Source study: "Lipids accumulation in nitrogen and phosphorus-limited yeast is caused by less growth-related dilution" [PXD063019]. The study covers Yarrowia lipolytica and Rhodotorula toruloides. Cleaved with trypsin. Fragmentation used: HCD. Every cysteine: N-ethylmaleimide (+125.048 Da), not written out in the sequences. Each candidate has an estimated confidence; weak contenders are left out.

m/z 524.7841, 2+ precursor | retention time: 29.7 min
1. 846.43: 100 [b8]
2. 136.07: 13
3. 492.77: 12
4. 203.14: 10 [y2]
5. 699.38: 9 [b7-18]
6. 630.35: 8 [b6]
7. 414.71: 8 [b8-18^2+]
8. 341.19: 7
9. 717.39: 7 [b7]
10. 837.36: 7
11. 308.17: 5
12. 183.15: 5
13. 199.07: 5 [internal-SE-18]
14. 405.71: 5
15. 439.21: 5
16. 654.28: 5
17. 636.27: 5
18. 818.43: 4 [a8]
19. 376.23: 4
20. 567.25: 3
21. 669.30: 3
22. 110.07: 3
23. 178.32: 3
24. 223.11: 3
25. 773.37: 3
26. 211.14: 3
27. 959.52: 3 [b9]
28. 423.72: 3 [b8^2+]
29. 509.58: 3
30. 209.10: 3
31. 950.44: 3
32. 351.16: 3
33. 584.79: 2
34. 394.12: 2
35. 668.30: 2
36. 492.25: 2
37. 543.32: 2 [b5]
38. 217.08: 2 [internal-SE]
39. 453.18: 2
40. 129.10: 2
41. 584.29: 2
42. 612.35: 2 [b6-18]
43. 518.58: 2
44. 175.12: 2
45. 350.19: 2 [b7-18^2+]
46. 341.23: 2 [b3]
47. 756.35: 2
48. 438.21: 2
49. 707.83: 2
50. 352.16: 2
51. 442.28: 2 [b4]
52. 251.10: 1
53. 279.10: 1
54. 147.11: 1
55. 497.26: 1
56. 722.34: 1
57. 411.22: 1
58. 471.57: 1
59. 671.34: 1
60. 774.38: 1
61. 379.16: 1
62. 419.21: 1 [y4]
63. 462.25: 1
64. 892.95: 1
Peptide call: RAITTSSEIA
Confidence: high
Modified residues: none
Calculated mass: 1047.5560 Da
Precursor mass error: -2.3 ppm
Intensity explained: 54%
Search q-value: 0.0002
Residues whose order the peaks leave open: R1-I3